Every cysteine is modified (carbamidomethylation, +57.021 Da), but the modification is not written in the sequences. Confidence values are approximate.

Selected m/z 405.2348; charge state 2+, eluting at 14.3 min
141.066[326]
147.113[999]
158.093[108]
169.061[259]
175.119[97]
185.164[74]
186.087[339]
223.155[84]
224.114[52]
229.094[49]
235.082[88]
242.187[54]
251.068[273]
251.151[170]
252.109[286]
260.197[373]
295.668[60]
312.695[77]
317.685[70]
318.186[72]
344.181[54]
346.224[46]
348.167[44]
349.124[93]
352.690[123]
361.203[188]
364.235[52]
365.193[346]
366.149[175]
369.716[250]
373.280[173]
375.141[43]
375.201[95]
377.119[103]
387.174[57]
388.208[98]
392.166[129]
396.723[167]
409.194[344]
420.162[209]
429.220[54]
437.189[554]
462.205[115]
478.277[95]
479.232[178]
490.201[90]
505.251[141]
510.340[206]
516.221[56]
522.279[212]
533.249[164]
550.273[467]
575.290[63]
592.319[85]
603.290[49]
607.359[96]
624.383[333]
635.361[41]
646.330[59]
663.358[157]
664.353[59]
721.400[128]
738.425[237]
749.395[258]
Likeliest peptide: ANNHILK
Reliability: 99%
Runners-up: none
PTMs: none
Elemental formula: C35H60N12O10
Theoretical neutral mass: 808.4555 Da
Mass error: -0.6 ppm
Matched intensity: 71%
Protein match: Heparin cofactor 2 (Serpind1, P49182)
Residues: 241-247
Protein's organism: Mus musculus
Fragment matches: 147.113: y1, 158.093: a2, 169.061: b2-NH3, 186.087: b2, 223.155: int(HI-CO), 224.114: int(NH-CO), 229.094: int(NN), 242.187: y2-H2O, 251.151: int(HI), 252.109: int(NH), 260.197: y2, 312.695: y5++, 361.203: y6-NH3++, 364.235: int(HIL), 365.193: int(NHI), 366.149: int(NNH), 369.716: y6++, 373.280: y3, 396.723: parent-NH3++, 409.194: a4, 420.162: b4-NH3, 437.189: b4, 478.277: int(NHIL), 510.340: y4, 522.279: a5, 533.249: b5-NH3, 550.273: b5, 607.359: y5-NH3, 624.383: y5, 635.361: a6, 646.330: b6-NH3, 663.358: b6, 721.400: y6-NH3, 738.425: y6

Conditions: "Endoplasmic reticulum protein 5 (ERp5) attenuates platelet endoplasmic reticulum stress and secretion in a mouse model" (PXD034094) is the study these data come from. The sample derives from Mus musculus. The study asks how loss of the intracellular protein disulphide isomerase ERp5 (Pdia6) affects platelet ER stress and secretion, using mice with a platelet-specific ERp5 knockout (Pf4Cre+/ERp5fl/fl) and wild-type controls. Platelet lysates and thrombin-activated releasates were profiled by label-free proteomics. Experimental condition: genotype: wild type; material: platelet releasate; treatment: thrombin 0.5 U/ml; time: 5 min; sex: male. The digestion used trypsin. Instrument: Q Exactive HF, HCD.